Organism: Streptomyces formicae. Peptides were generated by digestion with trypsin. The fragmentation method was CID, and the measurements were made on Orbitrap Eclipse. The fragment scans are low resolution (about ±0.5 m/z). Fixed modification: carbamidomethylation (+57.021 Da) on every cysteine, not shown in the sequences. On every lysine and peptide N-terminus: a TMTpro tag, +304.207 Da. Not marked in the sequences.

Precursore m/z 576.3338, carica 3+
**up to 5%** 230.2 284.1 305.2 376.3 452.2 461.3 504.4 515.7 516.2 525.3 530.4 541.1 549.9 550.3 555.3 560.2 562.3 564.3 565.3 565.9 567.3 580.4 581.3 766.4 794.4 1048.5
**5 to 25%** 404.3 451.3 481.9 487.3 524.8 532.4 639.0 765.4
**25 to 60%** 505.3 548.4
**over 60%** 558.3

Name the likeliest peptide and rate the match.
* VYPTPADVEK - secure, 99%

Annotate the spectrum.
y1 at 451.3 | y2 at 580.4 | y6^2 at 481.9 | y7^2 at 532.4 | b1 at 404.3 | b2 at 567.3 | b4 at 765.4 | b7 at 1048.5 | b7^2 at 524.8 | b9^2 at 639.0 | y2-H2O at 562.3 | b7-H2O^2 at 515.7 | a1 at 376.3 | y1 isotope at 452.2 | y2 isotope at 581.3 | b4 isotope at 766.4